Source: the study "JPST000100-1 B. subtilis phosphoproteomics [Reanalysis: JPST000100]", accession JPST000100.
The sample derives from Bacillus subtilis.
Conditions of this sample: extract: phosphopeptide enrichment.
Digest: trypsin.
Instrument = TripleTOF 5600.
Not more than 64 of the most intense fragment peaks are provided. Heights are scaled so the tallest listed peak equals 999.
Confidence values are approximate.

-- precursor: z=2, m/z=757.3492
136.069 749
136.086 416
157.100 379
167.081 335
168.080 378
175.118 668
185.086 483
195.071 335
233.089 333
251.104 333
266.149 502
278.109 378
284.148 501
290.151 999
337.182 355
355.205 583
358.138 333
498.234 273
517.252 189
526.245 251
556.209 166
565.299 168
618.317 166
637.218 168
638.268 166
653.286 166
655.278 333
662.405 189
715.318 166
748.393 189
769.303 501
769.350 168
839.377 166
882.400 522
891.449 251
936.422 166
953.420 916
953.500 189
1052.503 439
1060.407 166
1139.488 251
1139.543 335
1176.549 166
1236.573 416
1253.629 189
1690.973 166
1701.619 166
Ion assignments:
| m/z | ion |
|---|---|
| 175.12 | y1 |
| 290.15 | y2 |
| 655.28 | y5 |
| 769.30 | y6 |
| 882.40 | y7 |
| 953.42 | y8 |
| 1052.50 | y9 |
| 1139.54 | y10 |
| 1236.57 | y11 |
| 278.11 | b2 |
| 936.42 | y8-17 |
| 358.14 | b3-17 |
First choice: YNPSVAINSYDDR
Posterior probability: 0.99
Formula: C65H96N18O24
Theoretical neutral mass: 1512.6845 Da
Error: -0.4 ppm
Backbone bonds with an ion: 9 of 12
Organism: Bacillus subtilis
Order not fixed by the main ion series: Y1-N2, S9-D11